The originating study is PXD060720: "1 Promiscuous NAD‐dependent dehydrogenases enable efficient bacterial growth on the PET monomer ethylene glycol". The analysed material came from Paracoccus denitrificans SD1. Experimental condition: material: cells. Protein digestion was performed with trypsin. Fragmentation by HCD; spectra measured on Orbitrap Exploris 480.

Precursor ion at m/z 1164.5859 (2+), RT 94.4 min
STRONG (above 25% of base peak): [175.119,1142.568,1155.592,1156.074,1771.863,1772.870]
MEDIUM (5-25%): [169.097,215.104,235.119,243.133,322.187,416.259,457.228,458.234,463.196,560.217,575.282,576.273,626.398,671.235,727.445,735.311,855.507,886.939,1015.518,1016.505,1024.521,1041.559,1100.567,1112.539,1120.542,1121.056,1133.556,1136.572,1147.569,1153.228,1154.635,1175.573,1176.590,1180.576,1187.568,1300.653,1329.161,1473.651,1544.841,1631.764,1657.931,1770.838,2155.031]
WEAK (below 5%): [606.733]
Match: AGGNYGEIFAATIGEQTPIGLAR plus a sodium ion in place of a proton (+21.982 Da), site not determined
Match confidence: high
Organism: Paracoccus denitrificans
Fragment annotation: 175.12 y1, 416.26 y4, 463.20 b5, 626.40 y6, 671.24 b7, 727.45 y7, 855.51 y8, 1041.56 y10, 1100.57 y21^2+, 1120.54 y22-NH3^2+, 1154.64 y11, 1155.59 p-H2O^2+, 1156.07 p-NH3^2+, 1473.65 b15, 1544.84 y15, 1657.93 y16